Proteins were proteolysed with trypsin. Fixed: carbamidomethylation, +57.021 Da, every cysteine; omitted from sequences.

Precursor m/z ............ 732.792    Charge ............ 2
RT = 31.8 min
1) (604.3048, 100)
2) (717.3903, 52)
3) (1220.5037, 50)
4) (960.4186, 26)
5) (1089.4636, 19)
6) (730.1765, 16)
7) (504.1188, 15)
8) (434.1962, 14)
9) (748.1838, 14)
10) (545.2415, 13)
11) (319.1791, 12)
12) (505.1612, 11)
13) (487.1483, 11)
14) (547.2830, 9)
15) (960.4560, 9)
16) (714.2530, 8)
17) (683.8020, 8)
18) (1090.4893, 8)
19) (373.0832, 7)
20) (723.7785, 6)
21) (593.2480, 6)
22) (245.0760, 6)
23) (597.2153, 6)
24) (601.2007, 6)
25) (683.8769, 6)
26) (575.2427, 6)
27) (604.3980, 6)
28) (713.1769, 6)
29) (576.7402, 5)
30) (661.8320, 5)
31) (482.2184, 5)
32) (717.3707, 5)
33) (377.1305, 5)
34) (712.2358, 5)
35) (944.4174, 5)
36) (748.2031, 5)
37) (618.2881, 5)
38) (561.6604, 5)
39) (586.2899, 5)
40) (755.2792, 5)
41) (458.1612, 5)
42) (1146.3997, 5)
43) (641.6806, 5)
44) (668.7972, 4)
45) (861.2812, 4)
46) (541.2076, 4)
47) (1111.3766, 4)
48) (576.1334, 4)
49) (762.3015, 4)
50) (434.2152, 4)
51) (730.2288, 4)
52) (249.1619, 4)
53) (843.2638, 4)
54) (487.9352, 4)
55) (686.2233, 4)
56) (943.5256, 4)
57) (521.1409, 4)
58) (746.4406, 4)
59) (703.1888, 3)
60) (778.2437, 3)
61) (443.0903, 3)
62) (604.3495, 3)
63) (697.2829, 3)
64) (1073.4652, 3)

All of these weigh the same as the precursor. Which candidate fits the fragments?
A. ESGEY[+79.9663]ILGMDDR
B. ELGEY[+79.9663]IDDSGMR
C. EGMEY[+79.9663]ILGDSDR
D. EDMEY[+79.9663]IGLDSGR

Option D.

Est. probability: 99%
Labelled peaks:
m/z 245.0760: b2
m/z 434.1962: y4
m/z 487.1483: b4-H2O
m/z 504.1188: internal MEY[+79.9663]
m/z 505.1612: b4
m/z 545.2415: y9^2
m/z 547.2830: y5
m/z 586.2899: y6-H2O
m/z 604.3048: y6
m/z 683.8020: precursor-H3PO4^2
m/z 717.3903: y7
m/z 723.7785: precursor-H2O^2
m/z 730.1765: b5-H2O
m/z 748.1838: b5
m/z 843.2638: b6-H2O
m/z 861.2812: b6
m/z 960.4186: y8
m/z 1089.4636: y9
m/z 1146.3997: b9
m/z 1220.5037: y10